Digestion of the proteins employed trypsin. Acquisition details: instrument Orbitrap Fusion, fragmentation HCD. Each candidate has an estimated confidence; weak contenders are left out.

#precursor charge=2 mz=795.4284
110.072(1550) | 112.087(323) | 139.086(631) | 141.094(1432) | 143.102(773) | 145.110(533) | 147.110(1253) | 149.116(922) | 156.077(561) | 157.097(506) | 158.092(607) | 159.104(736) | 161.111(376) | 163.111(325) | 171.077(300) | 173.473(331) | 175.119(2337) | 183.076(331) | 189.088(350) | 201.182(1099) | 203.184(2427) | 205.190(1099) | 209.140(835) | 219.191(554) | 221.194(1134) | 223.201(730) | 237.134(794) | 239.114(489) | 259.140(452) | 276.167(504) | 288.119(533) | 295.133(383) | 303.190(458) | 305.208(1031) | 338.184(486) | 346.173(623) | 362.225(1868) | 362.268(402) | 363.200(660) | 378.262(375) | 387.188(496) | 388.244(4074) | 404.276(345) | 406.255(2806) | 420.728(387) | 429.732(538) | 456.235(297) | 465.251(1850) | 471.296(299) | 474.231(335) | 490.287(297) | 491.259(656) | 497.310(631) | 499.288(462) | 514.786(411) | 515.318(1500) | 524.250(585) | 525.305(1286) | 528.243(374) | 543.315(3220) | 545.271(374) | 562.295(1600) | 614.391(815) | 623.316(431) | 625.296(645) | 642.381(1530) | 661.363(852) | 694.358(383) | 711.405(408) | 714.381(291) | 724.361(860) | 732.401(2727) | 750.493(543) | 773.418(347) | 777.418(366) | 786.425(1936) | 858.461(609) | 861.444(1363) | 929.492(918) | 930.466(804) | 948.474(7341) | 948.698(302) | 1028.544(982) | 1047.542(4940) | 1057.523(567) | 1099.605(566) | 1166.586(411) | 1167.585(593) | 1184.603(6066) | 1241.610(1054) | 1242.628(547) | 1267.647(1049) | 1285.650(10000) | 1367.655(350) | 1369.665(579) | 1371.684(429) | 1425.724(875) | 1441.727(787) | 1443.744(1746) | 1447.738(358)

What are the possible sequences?
* (+304.21)-THVSEAVAQSTR, high

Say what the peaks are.
175.12	y1 +R
276.17	y2 +T
363.20	y3 +S
491.26	y4 +Q
562.30	y5 +A
661.36	y6 +V
732.40	y7 +A
861.44	y8 +E
948.47	y9 +S
1047.54	y10 +V
1184.60	y11 +H
543.32	b2 +(+304.21)-TH
642.38	b3 +V
858.46	b5 +SE
929.49	b6 +A
465.25	b6++
514.79	b7++ +V
1099.61	b8 +A
158.09	y1-NH3
259.14	y2-NH3
346.17	y3-NH3
474.23	y4-NH3
545.27	y5-NH3
930.47	y9-H2O
1166.59	y11-H2O
1167.59	y11-NH3
525.31	b2-H2O
711.41	b4-H2O
378.26	a1
614.39	a3
786.43	p-H2O++
171.08	ST-H2O internal
189.09	ST internal
209.14	HV-CO internal
237.13	HV internal
288.12	SEA internal
387.19	VSEA internal
110.07	H immonium
112.09	R-NH3 immonium

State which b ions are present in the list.
b2, b3, b5, b6, b7 and b8.

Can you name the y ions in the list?
y1, y2, y3, y4, y5, y6, y7, y8, y9, y10 and y11.